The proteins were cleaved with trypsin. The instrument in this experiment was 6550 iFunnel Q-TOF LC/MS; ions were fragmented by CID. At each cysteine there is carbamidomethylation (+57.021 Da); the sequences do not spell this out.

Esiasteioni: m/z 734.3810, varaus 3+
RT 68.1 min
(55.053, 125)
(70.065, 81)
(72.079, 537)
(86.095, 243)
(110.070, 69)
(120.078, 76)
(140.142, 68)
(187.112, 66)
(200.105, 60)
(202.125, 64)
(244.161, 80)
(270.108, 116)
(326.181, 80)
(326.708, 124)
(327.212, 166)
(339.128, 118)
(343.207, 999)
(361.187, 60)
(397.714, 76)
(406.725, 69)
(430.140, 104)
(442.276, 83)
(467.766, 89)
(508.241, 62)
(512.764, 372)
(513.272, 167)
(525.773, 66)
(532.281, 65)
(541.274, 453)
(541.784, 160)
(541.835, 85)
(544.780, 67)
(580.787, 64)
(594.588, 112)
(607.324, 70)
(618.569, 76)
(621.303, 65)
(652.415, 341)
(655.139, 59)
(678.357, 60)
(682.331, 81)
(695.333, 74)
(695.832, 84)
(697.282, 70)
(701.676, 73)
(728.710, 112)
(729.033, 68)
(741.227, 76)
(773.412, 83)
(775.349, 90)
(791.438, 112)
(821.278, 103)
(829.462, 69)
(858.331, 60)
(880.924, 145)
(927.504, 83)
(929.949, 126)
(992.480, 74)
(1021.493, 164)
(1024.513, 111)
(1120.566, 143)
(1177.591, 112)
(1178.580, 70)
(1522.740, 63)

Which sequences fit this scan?
ADAVHLAIDDVGPDCPLVPAR
Probability correct: 0.90

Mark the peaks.
70.065 immonium P, 72.079 immonium V, 86.095 immonium L/I, 110.070 immonium H, 270.108 internal GPD, 326.181 y3-NH3, 326.708 y6++, 343.207 y3, 406.725 y7++, 430.140 internal GPDC, 442.276 y4, 512.764 y9++, 541.274 y10++, 607.324 b6, 652.415 y6, 678.357 b7, 695.333 b14++, 695.832 b14++ iso1, 775.349 b15++, 791.438 b8, 929.949 b18++, 1021.493 b10, 1024.513 y9, 1120.566 b11, 1177.591 b12